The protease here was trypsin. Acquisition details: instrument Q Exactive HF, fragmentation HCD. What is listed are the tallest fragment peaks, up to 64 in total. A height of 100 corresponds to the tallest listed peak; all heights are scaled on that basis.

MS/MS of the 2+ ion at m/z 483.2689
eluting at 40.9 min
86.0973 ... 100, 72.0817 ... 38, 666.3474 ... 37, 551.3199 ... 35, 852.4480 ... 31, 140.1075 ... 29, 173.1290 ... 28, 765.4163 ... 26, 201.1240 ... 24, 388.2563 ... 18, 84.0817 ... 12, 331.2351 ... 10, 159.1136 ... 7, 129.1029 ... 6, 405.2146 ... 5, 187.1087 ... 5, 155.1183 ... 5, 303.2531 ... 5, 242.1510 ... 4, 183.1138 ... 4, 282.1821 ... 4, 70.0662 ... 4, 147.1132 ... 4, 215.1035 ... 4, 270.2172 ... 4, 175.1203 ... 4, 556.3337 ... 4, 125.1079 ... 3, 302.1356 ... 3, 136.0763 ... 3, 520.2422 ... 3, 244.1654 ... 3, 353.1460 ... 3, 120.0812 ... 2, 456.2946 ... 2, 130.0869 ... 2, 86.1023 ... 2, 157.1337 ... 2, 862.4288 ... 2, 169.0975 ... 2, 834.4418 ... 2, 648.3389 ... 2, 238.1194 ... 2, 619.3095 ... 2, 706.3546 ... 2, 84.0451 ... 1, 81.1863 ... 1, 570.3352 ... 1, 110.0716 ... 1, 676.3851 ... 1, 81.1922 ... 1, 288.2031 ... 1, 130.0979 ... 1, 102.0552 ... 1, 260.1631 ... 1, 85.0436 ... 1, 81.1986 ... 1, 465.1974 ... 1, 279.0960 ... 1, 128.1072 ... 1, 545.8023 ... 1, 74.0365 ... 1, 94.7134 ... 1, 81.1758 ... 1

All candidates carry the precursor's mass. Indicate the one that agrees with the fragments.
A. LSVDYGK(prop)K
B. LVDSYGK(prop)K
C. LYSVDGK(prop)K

Select A (LSVDYGK(prop)K). The matched b and y ions number 8 for A, 5 for B and 4 for C.

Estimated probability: 90%
Ion assignments:
y1: 147.1132
y2: 331.2351
y3: 388.2563
y4: 551.3199
y5: 666.3474
y6: 765.4163
y7: 852.4480
b2: 201.1240
y1-18: 129.1029
y1-17: 130.0869
y5-18: 648.3389
y7-18: 834.4418
b2-18: 183.1138
b3-18: 282.1821
a2: 173.1290
internal-SV-28: 159.1136
internal-SV-18: 169.0975
internal-SV: 187.1087
internal-VD: 215.1035
internal-GK(prop): 242.1510
internal-DY: 279.0960
internal-SVD: 302.1356
internal-YGK(prop): 405.2146
internal-SVDY: 465.1974
internal-DYGK(prop): 520.2422
Imm-V: 72.0817
Imm-K-17: 84.0817
Imm-L/I: 86.0973
Imm-Y: 136.0763